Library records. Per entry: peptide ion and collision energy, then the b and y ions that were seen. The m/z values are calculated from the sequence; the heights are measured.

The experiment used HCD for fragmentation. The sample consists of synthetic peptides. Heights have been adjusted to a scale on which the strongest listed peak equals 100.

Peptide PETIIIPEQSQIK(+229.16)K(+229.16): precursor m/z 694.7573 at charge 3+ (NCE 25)
227.103 : 9 = b2
328.150 : 9 = b3
441.234 : 9 = b4
554.318 : 14 = b5
667.403 : 14 = b6
708.435 : 100 = y8(2+)
764.977 : 41 = y9(2+)
821.519 : 32 = y10(2+)
878.061 : 9 = y11(2+)
928.585 : 18 = y12(2+)

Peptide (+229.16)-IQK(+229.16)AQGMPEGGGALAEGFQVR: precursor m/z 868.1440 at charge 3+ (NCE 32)
175.119 : 35 = y1
274.187 : 4 = y2
343.254 : 28 = b1
368.193 : 2 = y6(2+)
402.246 : 3 = y3
414.789 : 17 = b3(2+)
450.308 : 19 = b4(2+)
471.313 : 19 = b2
514.337 : 47 = b5(2+)
542.848 : 100 = b6(2+)
549.314 : 4 = y4
606.336 : 43 = y5
608.368 : 71 = b7(2+)
656.894 : 3 = b8(2+)
694.352 : 8 = y14(2+)
721.416 : 17 = b9(2+)
735.378 : 13 = y6
749.926 : 7 = b10(2+)
778.437 : 9 = b11(2+)
806.416 : 29 = y7
806.948 : 23 = b12(2+)
842.466 : 38 = b13(2+)
899.008 : 11 = b14(2+)
899.608 : 6 = b4
919.500 : 19 = y8
934.527 : 9 = b15(2+)
990.537 : 9 = y9
999.048 : 4 = b16(2+)
1047.558 : 10 = y10
1066.560 : 6 = y19(2+)
1084.688 : 19 = b6
1104.580 : 14 = y11
1130.589 : 9 = y20(2+)
1161.601 : 55 = y12
1214.657 : 9 = b20(2+)
1215.728 : 20 = b7
1290.644 : 21 = y13
1387.696 : 96 = y14
1518.737 : 7 = y15
1575.758 : 16 = y16
1703.817 : 5 = y17
1774.854 : 9 = y18

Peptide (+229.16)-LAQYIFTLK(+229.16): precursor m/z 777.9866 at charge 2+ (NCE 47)
343.254 : 87 = b1
376.276 : 45 = y1
414.291 : 76 = b2
489.360 : 19 = y2
542.350 : 100 = b3
590.407 : 17 = y3
705.413 : 48 = b4
737.476 : 15 = y4
818.497 : 17 = b5
850.560 : 5 = y5
965.566 : 6 = b6
1013.623 : 3 = y6
1066.613 : 2 = b7

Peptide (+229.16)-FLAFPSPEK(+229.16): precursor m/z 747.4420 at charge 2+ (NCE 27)
376.276 : 11 = y1
377.239 : 20 = b1
490.323 : 22 = b2
561.360 : 40 = b3
602.371 : 21 = y3
689.403 : 7 = y4
708.428 : 83 = b4
786.456 : 100 = y5
892.513 : 7 = b6
933.524 : 22 = y6
1004.561 : 17 = y7
1117.646 : 12 = y8
1118.608 : 11 = b8

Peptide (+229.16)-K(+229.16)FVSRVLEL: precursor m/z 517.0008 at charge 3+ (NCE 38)
132.102 : 36 = y1
261.145 : 18 = y2
294.218 : 45 = b1(2+)
367.752 : 45 = b2(2+)
417.286 : 64 = b3(2+)
460.802 : 18 = b4(2+)
473.297 : 100 = y4
538.853 : 9 = b5(2+)
709.450 : 18 = b8(2+)
716.430 : 27 = y6
815.499 : 18 = y7
962.567 : 45 = y8

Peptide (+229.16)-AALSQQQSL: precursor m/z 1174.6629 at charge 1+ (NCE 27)
219.134 : 2 = y2
301.207 : 20 = b1
347.193 : 2 = y3
372.244 : 38 = b2
475.251 : 3 = y4
485.328 : 79 = b3
572.361 : 47 = b4
603.310 : 2 = y5
690.342 : 3 = y6
700.419 : 69 = b5
803.426 : 4 = y7
828.478 : 85 = b6
874.463 : 9 = y8
956.536 : 100 = b7
1043.568 : 60 = b8

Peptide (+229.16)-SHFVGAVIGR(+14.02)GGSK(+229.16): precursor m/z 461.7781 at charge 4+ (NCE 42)
227.634 : 16 = b2(2+)
301.168 : 7 = b3(2+)
317.202 : 29 = b1
350.703 : 1 = b4(2+)
376.276 : 3 = y1
379.213 : 6 = b5(2+)
402.748 : 5 = y6(2+)
454.261 : 100 = b2
459.290 : 10 = y7(2+)
463.308 : 2 = y2
508.824 : 5 = y8(2+)
520.329 : 4 = y3
544.343 : 5 = y9(2+)
572.854 : 34 = y10(2+)
577.351 : 15 = y4
601.330 : 10 = b3
622.388 : 8 = y11(2+)
757.419 : 1 = b5